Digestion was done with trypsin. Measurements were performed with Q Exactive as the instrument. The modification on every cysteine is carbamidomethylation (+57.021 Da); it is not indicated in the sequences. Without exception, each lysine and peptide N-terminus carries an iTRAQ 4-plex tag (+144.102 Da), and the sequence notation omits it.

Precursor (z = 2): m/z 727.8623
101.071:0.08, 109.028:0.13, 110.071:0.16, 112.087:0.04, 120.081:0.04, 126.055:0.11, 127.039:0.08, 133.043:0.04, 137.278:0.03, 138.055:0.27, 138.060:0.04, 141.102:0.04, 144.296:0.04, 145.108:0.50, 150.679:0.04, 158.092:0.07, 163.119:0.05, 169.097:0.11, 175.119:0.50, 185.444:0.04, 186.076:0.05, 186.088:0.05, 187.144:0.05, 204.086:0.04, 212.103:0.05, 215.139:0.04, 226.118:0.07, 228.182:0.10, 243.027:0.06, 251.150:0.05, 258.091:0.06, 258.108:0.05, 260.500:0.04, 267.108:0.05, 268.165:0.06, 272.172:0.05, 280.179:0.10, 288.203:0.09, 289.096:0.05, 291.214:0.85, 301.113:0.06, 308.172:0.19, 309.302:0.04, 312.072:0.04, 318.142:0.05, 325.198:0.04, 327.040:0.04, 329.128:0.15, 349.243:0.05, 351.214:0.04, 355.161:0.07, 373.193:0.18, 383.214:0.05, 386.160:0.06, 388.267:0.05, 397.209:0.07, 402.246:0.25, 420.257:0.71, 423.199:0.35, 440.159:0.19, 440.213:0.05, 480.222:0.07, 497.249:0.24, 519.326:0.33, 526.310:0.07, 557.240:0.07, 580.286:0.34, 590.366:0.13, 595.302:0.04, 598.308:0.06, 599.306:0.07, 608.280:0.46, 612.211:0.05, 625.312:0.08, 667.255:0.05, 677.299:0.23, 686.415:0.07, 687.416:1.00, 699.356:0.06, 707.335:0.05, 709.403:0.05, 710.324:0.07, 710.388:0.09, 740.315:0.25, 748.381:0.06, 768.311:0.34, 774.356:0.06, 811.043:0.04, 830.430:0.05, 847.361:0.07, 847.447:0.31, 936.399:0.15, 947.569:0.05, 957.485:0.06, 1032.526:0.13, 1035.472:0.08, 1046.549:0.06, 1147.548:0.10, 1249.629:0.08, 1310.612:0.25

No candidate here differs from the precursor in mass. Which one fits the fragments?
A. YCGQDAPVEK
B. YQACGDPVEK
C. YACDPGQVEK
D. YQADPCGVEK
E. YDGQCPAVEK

E - YDGQCPAVEK.

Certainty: 99%
Labelled peaks:
ion	m/z
imm Q	101.071
imm C(cam)	133.043
PA-CO internal	141.102
tag ion	145.108
GQ-CO internal	158.092
PA internal	169.097
GQ internal	186.088
CP internal	258.091
PAV internal	268.165
a1	280.179
QC internal	289.096
y1	291.214
DGQ internal	301.113
b1	308.172
CPA internal	329.128
PAVE internal	397.209
y2-H2O	402.246
y2	420.257
b2	423.199
b3	480.222
y3	519.326
a4	580.286
y4	590.366
b4	608.280
y5	687.416
a5	740.315
b5	768.311
b6-H2O	847.361
y6	847.447
b7	936.399
y7-H2O	957.485
y8	1032.526
b8	1035.472
y9	1147.548